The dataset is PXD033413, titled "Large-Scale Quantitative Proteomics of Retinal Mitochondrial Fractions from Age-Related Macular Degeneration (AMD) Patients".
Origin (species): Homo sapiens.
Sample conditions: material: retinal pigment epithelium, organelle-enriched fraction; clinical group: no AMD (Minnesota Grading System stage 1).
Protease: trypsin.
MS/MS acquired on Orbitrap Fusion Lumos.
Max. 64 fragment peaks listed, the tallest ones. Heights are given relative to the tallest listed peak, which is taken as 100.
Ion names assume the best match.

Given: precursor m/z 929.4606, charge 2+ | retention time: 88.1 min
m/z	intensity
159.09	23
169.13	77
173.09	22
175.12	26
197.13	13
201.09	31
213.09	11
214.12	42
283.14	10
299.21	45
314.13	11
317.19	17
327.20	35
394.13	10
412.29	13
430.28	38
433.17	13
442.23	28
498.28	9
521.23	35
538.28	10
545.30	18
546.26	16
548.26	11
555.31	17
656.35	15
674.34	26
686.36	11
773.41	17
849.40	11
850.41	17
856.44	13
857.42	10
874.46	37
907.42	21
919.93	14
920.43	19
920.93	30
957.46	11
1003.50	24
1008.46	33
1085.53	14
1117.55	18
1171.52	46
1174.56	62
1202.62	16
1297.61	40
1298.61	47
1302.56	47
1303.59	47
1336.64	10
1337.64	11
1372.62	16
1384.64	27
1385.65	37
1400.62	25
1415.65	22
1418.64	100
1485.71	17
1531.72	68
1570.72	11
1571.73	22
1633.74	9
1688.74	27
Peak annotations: 175.12 y_1; 214.12 b_3; 299.21 a_4; 317.19 y_3; 327.20 b_4; 430.28 y_4; 545.30 y_5; 555.31 b_6; 674.34 y_6; 773.41 y_7; 856.44 y_8-H2O; 874.46 y_8; 1003.50 y_9; 1117.55 y_10; 1174.56 y_11; 1400.62 y_13-H2O; 1418.64 y_13; 1531.72 y_14
What it could be:
#1 GVGIIS(fo)EGNETVEDIAAR, 90%
Mods: formylation on S6
Error: -2.7 ppm
Matched intensity: 39%
Cleavages seen: 14 of 17
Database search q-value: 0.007
Observed mass: 1856.907 Da
Residues the ladder does not order: G1-G3